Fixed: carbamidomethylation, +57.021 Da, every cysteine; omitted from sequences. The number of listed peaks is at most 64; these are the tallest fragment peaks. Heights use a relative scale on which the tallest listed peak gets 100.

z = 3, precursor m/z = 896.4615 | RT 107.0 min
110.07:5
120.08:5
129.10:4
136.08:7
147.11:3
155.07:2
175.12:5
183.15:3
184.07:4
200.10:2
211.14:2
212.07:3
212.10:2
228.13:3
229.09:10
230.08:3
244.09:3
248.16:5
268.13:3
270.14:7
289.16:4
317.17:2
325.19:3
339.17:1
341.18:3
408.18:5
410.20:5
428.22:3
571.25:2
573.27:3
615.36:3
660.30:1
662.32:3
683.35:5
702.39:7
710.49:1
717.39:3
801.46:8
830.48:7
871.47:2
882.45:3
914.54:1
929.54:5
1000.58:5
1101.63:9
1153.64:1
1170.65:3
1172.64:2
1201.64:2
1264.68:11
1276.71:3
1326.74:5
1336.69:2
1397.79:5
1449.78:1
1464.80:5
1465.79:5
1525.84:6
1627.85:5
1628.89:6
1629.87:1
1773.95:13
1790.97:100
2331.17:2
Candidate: NNINEAQYIYSLYTAVITRPDTK
Assignment confidence: very high
Other contenders: none
Formula: C120H187N31O39
Share of listed intensity explained: 23%
Protein: Hexamerin 70a (Hex70a, A0A8U0WQF3)
Location: 133-155
Order not fixed by the main ion series: I3-I9, S11-L12, T18-D21
Assigned peaks: 1264.68 is y11; 229.09 is b2; 1101.63 is y10; 136.08 is immonium Y; 830.48 is y7; 1000.58 is y9; 929.54 is y8; 248.16 is y2; 1464.80 is y13; 1627.85 is y14; 129.10 is y1-H2O; 212.07 is b2-NH3; 428.22 is INEA internal; 147.11 is y1; 717.39 is y6

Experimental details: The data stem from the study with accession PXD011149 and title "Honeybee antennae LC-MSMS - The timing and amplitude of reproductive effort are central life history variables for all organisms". The sample analysed here came from Apis mellifera. Digested with trypsin. Acquired on Q Exactive.